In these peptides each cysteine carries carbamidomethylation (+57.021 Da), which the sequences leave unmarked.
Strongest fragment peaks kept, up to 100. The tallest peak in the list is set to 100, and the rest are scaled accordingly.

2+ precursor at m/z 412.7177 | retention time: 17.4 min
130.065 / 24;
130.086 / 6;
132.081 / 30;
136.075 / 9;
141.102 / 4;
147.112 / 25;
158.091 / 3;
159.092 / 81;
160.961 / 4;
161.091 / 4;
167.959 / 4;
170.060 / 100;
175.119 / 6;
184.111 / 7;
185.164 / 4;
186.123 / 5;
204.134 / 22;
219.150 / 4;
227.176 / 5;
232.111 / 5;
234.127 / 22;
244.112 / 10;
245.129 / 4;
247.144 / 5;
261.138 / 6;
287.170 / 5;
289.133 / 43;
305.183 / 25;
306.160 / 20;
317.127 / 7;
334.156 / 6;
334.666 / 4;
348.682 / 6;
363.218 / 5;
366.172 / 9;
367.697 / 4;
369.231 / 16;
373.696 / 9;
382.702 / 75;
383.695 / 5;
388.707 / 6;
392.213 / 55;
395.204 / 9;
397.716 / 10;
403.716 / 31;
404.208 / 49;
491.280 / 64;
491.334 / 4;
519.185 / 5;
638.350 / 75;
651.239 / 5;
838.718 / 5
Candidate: WFVSTGK
Chance of being right: 0.99
PTMs: none
Chemical formula: C40H57N9O10
Calculated monoisotopic mass: 823.4228 Da
Share of listed intensity explained: 50%
Bonds covered: 6 of 6
Peak annotations: y1-17 at 130.086; y1 at 147.112; Imm-W at 159.092; y2-18 at 186.123; y2 at 204.134; int FV-28 at 219.150; int FV at 247.144; y3-18 at 287.170; y3 at 305.183; a2 at 306.160; b2 at 334.156; y4 at 392.213; precursor-18(2+) at 403.716; precursor-17(2+) at 404.208; y5 at 491.280; y6 at 638.350

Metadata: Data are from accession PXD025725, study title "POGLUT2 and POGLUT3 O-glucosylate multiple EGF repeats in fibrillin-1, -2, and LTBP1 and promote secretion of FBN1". The material is from Homo sapiens. Experimental condition: strain: HEK293T; material: recombinant protein purified from conditioned medium; genotype: POGLUT2 and POGLUT3 double knockout; protein: FBN2 N-terminal fragment. Proteins were proteolysed with trypsin. The measurements used Q Exactive as the mass spectrometer and HCD for fragmentation.